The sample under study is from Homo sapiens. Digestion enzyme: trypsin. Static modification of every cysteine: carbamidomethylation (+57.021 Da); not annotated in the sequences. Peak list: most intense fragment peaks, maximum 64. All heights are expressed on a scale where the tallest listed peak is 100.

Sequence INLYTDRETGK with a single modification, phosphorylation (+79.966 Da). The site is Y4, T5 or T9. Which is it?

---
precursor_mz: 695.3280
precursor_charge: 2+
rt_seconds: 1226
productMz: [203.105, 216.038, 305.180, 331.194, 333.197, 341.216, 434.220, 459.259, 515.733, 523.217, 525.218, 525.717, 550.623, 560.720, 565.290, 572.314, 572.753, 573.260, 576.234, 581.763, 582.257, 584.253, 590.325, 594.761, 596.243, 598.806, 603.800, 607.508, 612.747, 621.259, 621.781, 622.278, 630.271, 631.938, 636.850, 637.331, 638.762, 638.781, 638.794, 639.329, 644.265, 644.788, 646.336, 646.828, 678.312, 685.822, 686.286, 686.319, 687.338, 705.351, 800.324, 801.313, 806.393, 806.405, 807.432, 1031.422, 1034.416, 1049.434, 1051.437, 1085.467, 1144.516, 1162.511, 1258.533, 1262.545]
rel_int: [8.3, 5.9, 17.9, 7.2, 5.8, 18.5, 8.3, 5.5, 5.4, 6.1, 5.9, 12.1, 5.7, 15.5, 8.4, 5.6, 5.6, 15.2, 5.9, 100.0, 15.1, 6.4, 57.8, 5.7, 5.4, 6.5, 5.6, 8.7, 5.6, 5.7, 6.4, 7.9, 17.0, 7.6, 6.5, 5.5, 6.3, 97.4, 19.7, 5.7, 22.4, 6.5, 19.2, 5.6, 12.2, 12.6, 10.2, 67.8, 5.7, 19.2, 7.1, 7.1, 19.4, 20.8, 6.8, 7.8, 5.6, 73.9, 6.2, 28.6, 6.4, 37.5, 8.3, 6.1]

The modified site is Y4, giving INLY[Phospho]TDRETGK. Ion evidence (b4 at 584.253 and y7 at 806.405) fits Y4, not T5. Agreement with y5 at 590.325, y7 at 806.405 and b8 at 1085.467 is found for Y4 but not for T9.

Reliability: 99%
Explained peaks: y9 2+ = 581.763, y10 2+ = 638.781, y8 = 1049.434, prec-H2O 2+ = 686.319, y5 = 590.325, y9 = 1162.511, b8 = 1085.467, y7 = 806.405, prec-H3PO4 2+ = 646.336, y6 = 705.351, b3 = 341.216, y3 = 305.180, y10-NH3 2+ = 630.271, y10-H2O = 1258.533, y4 = 434.220, b10 2+ = 622.278, y8-H2O = 1031.422, b6 = 800.324, b4 = 584.253, y9-H2O = 1144.516, y8 2+ = 525.218, y6-H2O = 687.338, y9-H2O 2+ = 572.753, y5-H2O = 572.314